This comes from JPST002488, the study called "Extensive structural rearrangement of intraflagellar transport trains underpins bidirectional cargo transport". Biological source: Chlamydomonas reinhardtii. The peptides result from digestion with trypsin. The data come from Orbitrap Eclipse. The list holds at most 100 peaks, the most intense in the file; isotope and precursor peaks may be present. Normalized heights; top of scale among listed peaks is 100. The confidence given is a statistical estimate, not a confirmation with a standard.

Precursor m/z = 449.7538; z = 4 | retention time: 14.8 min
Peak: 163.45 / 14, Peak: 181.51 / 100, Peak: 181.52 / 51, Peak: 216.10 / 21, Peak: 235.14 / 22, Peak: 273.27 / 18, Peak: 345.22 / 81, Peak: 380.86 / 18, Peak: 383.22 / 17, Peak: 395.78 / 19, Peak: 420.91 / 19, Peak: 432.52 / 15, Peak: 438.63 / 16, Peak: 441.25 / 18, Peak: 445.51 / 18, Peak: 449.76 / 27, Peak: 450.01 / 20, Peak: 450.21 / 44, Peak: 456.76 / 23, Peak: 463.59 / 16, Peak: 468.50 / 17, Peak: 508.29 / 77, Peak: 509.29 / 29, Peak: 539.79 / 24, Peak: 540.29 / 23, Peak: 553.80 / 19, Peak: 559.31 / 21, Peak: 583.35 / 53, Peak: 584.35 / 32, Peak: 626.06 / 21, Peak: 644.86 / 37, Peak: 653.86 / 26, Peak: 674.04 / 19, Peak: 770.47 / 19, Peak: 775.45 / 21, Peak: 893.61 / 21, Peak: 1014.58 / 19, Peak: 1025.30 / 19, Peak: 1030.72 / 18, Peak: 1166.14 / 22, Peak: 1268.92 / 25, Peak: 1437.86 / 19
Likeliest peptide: VKYVLSGHHGPIYGLR - 90%
PTMs: none
Calculated monoisotopic mass: 1794.9893 Da
Error: -1.8 ppm
Backbone bonds with an ion: 7 of 15
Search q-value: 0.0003
Neutral mass: 1794.986 Da
Order not shown by the fragments: V1-V4, L5-S6, G7-H8, P11-I12, G14-R16
Matched peaks:
ion	m/z
y3	345.22
y4	508.29
y7	775.45
y8^2	456.76
y10^2	553.80
y12^2	653.86
b10^2	539.79
b12^2	644.86
prec^4	449.76
prec^4 13C	450.01
y4 13C	509.29
b10^2 13C	540.29